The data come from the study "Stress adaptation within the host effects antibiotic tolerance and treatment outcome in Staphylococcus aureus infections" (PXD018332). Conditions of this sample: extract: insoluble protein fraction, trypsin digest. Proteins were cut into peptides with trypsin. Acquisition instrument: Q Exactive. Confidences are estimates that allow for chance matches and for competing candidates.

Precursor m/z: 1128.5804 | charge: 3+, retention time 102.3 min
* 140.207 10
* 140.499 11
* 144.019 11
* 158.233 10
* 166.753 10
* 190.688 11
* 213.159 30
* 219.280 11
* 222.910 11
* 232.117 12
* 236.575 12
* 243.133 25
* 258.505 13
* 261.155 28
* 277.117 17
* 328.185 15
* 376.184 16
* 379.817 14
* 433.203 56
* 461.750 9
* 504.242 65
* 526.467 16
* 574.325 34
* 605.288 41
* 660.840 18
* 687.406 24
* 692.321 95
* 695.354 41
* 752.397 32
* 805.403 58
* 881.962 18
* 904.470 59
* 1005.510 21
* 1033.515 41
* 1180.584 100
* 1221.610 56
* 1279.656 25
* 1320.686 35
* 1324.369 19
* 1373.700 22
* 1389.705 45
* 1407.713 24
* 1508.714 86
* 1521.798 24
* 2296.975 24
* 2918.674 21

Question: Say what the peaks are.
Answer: y2 +NK = 261.16; y3 +D = 376.18; y4 +G = 433.20; y5 +A = 504.24; y6 +T = 605.29; y7 +S = 692.32; y8 +L = 805.40; y9 +V = 904.47; y10 +E = 1033.52; y11 +F = 1180.58; y12 +V = 1279.66; y15 +GDG = 1508.71; b2 +VL = 213.16; b5 +VFD = 574.33; b6 +L = 687.41; b12 = 1221.61; b13 +V = 1320.69; b14 +S = 1407.71; b14-H2O = 1389.71; internal-LE = 243.13; internal-FE = 277.12

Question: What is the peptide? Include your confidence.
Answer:
1. VLVFDLGGGTFDVSILELGDGVFEVLSTAGDNK (99%)